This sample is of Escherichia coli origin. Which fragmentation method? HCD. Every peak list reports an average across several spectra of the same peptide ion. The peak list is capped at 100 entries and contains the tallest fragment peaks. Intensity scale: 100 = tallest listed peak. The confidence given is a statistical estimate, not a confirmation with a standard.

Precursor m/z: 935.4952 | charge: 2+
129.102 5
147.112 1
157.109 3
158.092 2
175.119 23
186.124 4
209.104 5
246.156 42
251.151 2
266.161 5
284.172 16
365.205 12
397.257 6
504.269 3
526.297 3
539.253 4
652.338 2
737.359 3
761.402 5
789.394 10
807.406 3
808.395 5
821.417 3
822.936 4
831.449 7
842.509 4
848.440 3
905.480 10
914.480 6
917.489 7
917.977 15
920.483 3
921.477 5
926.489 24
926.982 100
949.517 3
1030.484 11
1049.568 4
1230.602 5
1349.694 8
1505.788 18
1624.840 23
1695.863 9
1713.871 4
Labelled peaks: 175.12 is y1+ +R, 246.16 is y2+ +A, 737.36 is y7+, 808.40 is y8+ +A, 921.48 is y9+ +L, 1049.57 is y10+ +K, 1349.69 is y12+ +WN, 1505.79 is y14+ +GV, 831.45 is y15++ +R, 209.10 is b2+ +AH, 365.21 is b3+ +R, 821.42 is b7+, 949.52 is b8+ +K, 1624.84 is b15+, 1695.86 is b16+ +A, 848.44 is b16++, 157.11 is y1-H2O+, 158.09 is y1-NH3+, 822.94 is y15-NH3++, 504.27 is b5-NH3+, 926.49 is parent-H2O++, 926.98 is parent-NH3++
Assignment: AHRGVWNKLAAGSFEAR
Posterior probability: 99%
Other contenders: nothing close
Modifications: none
Calculated mass: 1868.9758 Da
Bond coverage: 9 of 16
Organism: Escherichia coli
Order not fixed by the main ion series: A1-H2, G4-V5, W6-N7, A11-E15